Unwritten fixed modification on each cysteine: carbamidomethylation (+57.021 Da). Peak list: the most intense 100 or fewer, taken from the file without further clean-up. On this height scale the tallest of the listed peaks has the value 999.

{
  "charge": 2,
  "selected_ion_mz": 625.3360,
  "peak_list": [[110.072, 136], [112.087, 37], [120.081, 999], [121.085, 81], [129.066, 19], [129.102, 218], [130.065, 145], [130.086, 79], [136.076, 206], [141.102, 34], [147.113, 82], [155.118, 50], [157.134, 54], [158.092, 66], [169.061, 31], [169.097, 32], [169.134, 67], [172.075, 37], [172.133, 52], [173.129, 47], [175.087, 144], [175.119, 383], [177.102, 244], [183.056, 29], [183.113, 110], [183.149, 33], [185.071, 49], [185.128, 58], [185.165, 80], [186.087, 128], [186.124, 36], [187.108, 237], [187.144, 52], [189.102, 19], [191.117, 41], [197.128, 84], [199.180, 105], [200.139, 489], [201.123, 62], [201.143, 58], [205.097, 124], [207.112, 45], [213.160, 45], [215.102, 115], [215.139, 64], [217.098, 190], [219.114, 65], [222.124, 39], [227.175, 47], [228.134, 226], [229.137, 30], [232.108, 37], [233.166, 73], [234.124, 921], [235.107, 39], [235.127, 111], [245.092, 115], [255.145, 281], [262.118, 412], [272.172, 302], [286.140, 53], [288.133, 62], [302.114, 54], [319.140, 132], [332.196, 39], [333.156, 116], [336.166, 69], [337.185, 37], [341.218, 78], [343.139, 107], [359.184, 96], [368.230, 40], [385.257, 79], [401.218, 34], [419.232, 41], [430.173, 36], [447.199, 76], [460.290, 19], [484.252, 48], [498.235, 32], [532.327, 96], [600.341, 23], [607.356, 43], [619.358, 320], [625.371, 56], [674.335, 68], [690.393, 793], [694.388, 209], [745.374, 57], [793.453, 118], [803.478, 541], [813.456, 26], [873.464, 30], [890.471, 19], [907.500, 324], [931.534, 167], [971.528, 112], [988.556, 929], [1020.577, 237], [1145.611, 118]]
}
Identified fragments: 175.12 [y1+]; 272.17 [y2+]; 385.26 [y3+]; 532.33 [y4+]; 619.36 [y5+]; 690.39 [y6+]; 803.48 [y7+]; 931.53 [y8+]; 988.56 [y9+]; 262.12 [b2+]; 319.14 [b3+]; 447.20 [b4+]; 158.09 [y1-NH3+]; 255.15 [y2-NH3+]; 368.23 [y3-NH3+]; 337.19 [y6-NH3++]; 971.53 [y9-NH3+]; 245.09 [b2-NH3+]; 302.11 [b3-NH3+]; 430.17 [b4-NH3+]; 234.12 [a2+]; 157.13 [internal IA-CO]; 177.10 [internal FG-CO]; 185.13 [internal IA]; 186.09 [internal GQ]; 205.10 [internal FG]; 207.11 [internal SF-CO]; 217.10 [internal SF-H2O]; 235.11 [internal SF]; 333.16 [internal FGQ]; 419.23 [internal IASF]; 112.09 [R-NH3 immonium]; 120.08 [F immonium]; 121.09 [F immonium isotope]; 235.13 [a2+ isotope]
Rank 1: NFGQIASFLPR (prob. 0.99)
Modifications: none | Formula: C58H88N16O15 | Error: -3.2 ppm | Intensity explained: 59% | Backbone bonds with an ion: 9 of 10 | Observed mass: 1248.657 Da | Order not fixed by the main ion series: N1-F2

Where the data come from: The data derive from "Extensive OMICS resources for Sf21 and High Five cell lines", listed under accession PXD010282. Species in the dataset: Spodoptera frugiperda and Trichoplusia ni. Sample conditions: strain: Sf21; material: cells; extract: tryptic peptides, high pH reversed-phase prefractionated; method: MaxQuant Andromeda peak list, HCD FTMS. The digest was prepared with trypsin. Fragments with a clear isotope pattern were recalculated as singly charged ions.